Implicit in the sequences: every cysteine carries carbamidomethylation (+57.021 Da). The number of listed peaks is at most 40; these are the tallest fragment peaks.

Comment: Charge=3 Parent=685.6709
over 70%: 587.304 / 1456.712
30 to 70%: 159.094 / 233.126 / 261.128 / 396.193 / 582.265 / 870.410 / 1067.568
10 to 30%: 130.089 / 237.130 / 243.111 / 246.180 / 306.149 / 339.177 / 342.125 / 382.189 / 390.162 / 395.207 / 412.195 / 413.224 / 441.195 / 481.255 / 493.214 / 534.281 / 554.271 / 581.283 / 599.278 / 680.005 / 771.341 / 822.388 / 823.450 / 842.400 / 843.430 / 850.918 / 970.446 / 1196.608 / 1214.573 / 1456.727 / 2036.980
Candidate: QNLGWPYEPFHVPDEVK
Match confidence: 90%
Lower-ranked matches: none found
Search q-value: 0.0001
Precursor neutral mass: 2053.991 Da
Order not fixed by the main ion series: Q1-N2, L3-W5, P6-Y7, P9-V12, P13-E15, V16-K17
Marked peaks:
  246.180 y2
  587.304 y5
  1067.568 y9
  534.281 y9++
  1196.608 y10
  1456.712 y12
  243.111 b2
  395.207 b4-H2O
  396.193 b4-NH3
  581.283 b5-H2O
  582.265 b5-NH3
  842.400 b7-NH3
  970.446 b8-H2O
  1214.573 b10-H2O
  680.005 precursor-NH3+++
  382.189 int. PFH
  481.255 int. PFHV
  159.094 immonium W

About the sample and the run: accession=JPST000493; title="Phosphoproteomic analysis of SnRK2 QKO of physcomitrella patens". The sample: organism: Physcomitrella patens. Protease for the digest: trypsin. The mass spectrometer was TripleTOF 5600.